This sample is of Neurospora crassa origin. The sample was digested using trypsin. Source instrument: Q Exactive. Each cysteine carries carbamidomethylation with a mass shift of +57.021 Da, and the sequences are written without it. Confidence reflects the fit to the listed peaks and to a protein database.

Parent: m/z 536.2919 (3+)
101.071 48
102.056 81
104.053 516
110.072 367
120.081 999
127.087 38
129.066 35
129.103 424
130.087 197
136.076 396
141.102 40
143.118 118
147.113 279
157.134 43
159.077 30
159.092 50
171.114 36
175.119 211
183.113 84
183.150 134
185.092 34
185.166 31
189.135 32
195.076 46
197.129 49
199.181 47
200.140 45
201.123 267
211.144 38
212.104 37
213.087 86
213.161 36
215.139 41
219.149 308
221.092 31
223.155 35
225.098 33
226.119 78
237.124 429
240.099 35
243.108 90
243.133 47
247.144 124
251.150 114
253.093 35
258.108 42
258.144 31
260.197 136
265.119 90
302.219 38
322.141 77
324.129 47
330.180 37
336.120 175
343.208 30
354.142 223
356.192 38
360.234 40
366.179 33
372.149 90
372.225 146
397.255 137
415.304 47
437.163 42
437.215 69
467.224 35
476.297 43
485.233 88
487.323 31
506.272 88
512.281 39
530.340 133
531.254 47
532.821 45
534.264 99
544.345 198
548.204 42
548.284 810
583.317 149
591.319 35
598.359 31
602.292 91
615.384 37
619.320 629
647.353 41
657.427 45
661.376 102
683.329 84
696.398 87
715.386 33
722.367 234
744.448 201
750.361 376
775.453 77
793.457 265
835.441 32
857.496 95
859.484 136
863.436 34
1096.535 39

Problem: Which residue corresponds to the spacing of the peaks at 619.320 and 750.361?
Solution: Between the peaks lies a gap of 131.041, matching methionine (M), for which the residue mass is 131.040.

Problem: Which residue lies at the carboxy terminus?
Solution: Lysine, K.

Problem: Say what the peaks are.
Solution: 147.113 y1 +K | 260.197 y2 +I | 487.323 y4 +NL | 615.384 y5 +Q | 548.284 b4 | 619.320 b5 +A | 750.361 b6 +M | 863.436 b7 +L | 129.103 y1-H2O | 130.087 y1-NH3 | 598.359 y5-NH3 | 127.087 b2-NH3++ | 531.254 b4-NH3 | 602.292 b5-NH3 | 722.367 b12-NH3++ | 354.142 int EQN-H2O | 356.192 int QNL | 372.149 int EQN | 485.233 int LEQN | 101.071 Imm-Q | 102.056 Imm-E | 104.053 Imm-M | 136.076 Imm-Y

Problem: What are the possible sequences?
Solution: {"RLYDAMLEQNLIK": "99%"}

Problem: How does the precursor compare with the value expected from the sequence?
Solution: Computed m/z 536.2922, giving -0.6 ppm error.